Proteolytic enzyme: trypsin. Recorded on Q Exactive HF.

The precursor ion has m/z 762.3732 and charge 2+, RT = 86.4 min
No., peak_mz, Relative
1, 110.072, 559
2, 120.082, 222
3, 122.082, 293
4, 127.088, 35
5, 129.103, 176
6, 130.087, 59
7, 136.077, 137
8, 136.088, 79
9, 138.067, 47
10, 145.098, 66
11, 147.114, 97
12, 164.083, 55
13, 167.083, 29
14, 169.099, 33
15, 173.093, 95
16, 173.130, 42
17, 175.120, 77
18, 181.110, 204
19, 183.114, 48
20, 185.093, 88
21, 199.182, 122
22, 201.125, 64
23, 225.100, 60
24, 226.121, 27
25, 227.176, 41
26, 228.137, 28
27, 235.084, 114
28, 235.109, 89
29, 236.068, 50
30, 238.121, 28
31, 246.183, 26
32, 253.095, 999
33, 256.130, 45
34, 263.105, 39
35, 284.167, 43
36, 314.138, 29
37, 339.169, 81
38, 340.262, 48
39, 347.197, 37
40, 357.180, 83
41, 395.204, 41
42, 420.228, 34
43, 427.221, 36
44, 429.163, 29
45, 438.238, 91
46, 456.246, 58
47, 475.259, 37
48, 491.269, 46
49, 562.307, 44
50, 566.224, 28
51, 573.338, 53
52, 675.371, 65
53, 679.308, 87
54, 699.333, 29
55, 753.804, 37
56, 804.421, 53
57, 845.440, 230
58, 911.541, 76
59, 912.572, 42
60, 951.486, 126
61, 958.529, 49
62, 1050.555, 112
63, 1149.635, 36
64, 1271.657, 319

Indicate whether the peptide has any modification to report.
Negative.

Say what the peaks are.
b2: 253.095
Imm-H: 110.072
y11: 1271.657
y7: 845.440
y1-H2O: 129.103
b2-H2O: 235.084
y1: 147.114
int PS: 185.093
b6: 679.308
a2: 225.100
y1-NH3: 130.087
y8: 958.529
y4: 491.269
y5: 562.307
int PSEL: 427.221
int PSE: 314.138
int DPSE: 429.163
int PS-H2O: 167.083
int PWAMNV: 699.333
b5: 566.224
y2: 246.183

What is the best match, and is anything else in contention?
HDPSELPWAMNVK (prob. 0.99)